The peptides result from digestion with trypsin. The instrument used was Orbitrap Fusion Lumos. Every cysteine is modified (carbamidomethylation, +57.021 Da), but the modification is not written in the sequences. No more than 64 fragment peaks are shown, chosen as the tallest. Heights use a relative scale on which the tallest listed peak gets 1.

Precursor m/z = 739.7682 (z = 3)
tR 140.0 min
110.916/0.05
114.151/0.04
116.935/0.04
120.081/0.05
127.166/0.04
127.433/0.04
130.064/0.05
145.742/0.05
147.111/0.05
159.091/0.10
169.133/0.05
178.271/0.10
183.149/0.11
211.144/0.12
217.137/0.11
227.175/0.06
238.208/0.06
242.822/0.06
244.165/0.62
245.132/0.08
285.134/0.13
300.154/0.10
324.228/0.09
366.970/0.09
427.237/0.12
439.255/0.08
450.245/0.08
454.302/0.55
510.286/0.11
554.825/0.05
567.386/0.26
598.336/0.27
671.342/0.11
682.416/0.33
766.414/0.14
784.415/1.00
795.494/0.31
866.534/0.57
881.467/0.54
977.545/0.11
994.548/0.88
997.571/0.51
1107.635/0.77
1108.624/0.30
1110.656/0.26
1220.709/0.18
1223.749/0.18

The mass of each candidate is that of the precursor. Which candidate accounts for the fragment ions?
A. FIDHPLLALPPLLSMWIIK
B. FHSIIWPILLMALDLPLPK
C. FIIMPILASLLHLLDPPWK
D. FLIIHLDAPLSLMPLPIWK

B, peptide FHSIIWPILLMALDLPLPK.

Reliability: 99%
Fragment annotation: 147.111 = y1; 244.165 = y2; 454.302 = y4; 567.386 = y5; 682.416 = y6; 795.494 = y7; 866.534 = y8; 997.571 = y9; 1110.656 = y10; 1223.749 = y11; 285.134 = b2; 598.336 = b5; 784.415 = b6; 881.467 = b7; 994.548 = b8; 1107.635 = b9; 1220.709 = b10; 183.149 = PI-CO internal; 211.144 = PI internal; 217.137 = LM-CO internal; 227.175 = II internal; 245.132 = LM internal; 300.154 = ALD internal; 324.228 = PIL internal; 439.255 = LDLP internal; 120.081 = immonium F; 159.091 = immonium W